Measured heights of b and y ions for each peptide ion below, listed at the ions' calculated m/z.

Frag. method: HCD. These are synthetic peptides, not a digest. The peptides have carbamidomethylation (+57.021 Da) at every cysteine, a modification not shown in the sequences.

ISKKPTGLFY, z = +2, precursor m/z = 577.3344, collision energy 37
182.081, 999 (y1); 201.123, 180 (b2); 329.150, 709 (y2); 329.218, 70 (b3); 413.263, 30 (b8²⁺)
457.313, 140 (b4); 477.276, 20 (y8²⁺); 499.255, 20 (y4); 520.792, 30 (y9²⁺); 655.414, 30 (b6)
697.356, 280 (y6); 712.435, 689 (b7); 825.519, 360 (b8); 953.545, 100 (y8); 972.588, 70 (b9)
1040.578, 230 (y9)

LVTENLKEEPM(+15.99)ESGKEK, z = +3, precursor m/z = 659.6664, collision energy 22
213.160, 312 (b2); 314.207, 31 (b3); 461.221, 187 (y8²⁺); 650.826, 31 (b11²⁺); 710.853, 31 (y12²⁺)
767.875, 94 (y13²⁺); 832.396, 94 (y14²⁺); 882.920, 999 (y15²⁺); 932.454, 62 (y16²⁺); 1056.557, 62 (b9)

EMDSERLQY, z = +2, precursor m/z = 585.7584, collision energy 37
182.081, 649 (y1); 261.090, 40 (b2); 310.140, 40 (y2); 579.325, 210 (y4); 708.367, 180 (y5)
748.293, 80 (b6); 795.400, 619 (y6); 910.427, 999 (y7); 989.436, 40 (b8); 1041.467, 90 (y8)

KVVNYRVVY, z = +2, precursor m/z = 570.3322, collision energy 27
182.081, 153 (y1); 228.171, 263 (b2); 281.150, 69 (y2); 327.239, 139 (b3); 380.727, 42 (b6²⁺)
430.261, 125 (b7²⁺); 479.795, 999 (b8²⁺); 536.319, 55 (y4); 699.382, 97 (y5); 760.446, 28 (b6)
813.425, 277 (y6); 859.515, 42 (b7); 912.494, 929 (y7); 958.583, 42 (b8); 1011.562, 458 (y8)